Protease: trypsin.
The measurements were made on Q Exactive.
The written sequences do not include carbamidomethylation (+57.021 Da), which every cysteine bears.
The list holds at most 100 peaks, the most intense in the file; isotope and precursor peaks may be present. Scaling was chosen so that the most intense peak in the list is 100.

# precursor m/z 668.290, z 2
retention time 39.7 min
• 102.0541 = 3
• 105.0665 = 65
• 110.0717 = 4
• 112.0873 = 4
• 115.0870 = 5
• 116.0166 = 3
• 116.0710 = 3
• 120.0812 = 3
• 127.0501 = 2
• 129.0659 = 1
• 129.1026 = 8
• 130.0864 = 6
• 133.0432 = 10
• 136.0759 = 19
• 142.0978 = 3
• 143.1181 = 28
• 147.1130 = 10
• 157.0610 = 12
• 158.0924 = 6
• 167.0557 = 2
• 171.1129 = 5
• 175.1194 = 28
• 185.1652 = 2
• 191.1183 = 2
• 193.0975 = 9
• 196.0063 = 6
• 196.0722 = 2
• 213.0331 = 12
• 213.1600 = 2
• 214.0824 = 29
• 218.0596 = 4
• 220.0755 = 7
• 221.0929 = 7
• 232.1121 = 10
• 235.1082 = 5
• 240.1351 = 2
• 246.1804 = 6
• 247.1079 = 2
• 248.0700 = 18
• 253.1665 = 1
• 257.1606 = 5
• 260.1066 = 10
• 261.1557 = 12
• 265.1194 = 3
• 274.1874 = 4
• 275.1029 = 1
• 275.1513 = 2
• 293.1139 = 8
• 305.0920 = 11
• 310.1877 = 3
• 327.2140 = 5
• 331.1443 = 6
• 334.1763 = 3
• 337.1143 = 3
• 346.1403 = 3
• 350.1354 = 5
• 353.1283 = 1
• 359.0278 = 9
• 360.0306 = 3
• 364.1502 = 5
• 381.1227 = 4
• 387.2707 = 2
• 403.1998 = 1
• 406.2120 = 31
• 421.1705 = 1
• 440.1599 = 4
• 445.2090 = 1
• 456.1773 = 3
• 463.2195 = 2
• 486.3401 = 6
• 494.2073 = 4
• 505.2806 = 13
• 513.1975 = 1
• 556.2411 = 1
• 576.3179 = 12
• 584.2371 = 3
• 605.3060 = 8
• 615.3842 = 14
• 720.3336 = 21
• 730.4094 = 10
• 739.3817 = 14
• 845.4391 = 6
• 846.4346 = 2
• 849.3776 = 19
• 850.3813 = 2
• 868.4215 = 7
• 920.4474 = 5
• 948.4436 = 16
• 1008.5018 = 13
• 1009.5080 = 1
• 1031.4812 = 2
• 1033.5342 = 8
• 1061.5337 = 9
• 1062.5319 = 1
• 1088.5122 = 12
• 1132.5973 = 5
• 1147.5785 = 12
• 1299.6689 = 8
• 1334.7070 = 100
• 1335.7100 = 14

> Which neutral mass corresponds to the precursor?
1334.565 Da, the result of (m/z minus 1.00728) times 2.

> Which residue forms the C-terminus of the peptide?
K, lysine.

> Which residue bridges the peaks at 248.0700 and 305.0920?
That is a gap of 57.0220, so it matches glycine (G) (residue mass 57.0215).

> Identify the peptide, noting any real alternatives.
SCGYEYAVCVK
Probability: 0.99
Other candidates: none

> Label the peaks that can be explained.
y3 = 406.2120, Imm-Y = 136.0759, b2 = 248.0700, y6 = 739.3817, y4 = 505.2806, y9 = 1088.5122, y5 = 576.3179, b3 = 305.0920, Imm-C(cam) = 133.0432, y1 = 147.1130, y1-H2O = 129.1026, a2 = 220.0755, y7 = 868.4215, y1-NH3 = 130.0864, y2 = 246.1804, internal AVC = 331.1443, internal GYE = 350.1354, internal EYA = 364.1502, internal CGY = 381.1227, internal YAVC = 494.2073, internal EYA-H2O = 346.1403, internal YEY = 456.1773, internal YAV = 334.1763, Imm-E = 102.0541, internal EYAV = 463.2195, y8 = 1031.4812, internal GYEY = 513.1975
Probable second peptide in the scan: GIRYDDEVIVR (2+), giving b2 = 171.1129, y1 = 175.1194, y2 = 274.1874, b3 = 327.2140, y3 = 387.2707, y4 = 486.3401, b5 = 605.3060, y5 = 615.3842, b6 = 720.3336, y6 = 730.4094, y7 = 845.4391, b7 = 849.3776, b8 = 948.4436, y8 = 1008.5018, b9 = 1061.5337